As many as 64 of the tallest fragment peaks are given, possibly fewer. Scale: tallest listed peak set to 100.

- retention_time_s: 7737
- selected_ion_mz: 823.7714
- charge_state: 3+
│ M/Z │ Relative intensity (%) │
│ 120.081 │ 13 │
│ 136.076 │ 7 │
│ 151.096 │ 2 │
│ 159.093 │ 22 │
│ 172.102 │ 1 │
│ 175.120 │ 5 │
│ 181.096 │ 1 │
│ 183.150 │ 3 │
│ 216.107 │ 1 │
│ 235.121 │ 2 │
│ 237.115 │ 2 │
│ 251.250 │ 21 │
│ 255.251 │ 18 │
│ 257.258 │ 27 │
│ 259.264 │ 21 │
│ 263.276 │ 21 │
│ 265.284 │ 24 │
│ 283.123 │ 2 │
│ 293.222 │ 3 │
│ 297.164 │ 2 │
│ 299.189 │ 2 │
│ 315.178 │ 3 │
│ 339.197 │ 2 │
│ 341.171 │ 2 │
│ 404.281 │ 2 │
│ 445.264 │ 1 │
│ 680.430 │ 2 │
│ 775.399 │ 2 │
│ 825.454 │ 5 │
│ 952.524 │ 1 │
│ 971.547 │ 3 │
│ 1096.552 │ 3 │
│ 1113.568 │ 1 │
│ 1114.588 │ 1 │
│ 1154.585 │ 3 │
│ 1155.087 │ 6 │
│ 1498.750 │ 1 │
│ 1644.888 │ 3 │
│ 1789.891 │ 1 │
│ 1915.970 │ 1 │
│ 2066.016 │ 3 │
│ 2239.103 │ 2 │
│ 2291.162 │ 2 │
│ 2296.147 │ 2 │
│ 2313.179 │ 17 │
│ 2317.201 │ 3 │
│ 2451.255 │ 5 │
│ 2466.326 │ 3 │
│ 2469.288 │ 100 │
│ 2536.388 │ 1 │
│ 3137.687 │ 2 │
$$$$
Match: (+304.21)-VYIGSFWAQPLQNTDNRR
P(correct): 90%
Calculated mass: 2468.2885 Da
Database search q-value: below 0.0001
Observed mass: 2468.292 Da
Fragment annotation: imm. F at 120.081, imm. Y at 136.076, imm. W at 159.093, y1 at 175.120, b1 at 404.281, y3 at 445.264, b3 at 680.430, b6 at 971.547, y9-NH3 at 1096.552, y9 at 1113.568, y12 at 1498.750, y15 at 1789.891, y17 at 2066.016, p at 2469.288

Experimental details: The sample was sourced from Cricetulus griseus. Peptides were produced with trypsin as the protease. Acquisition was done on timsTOF Pro.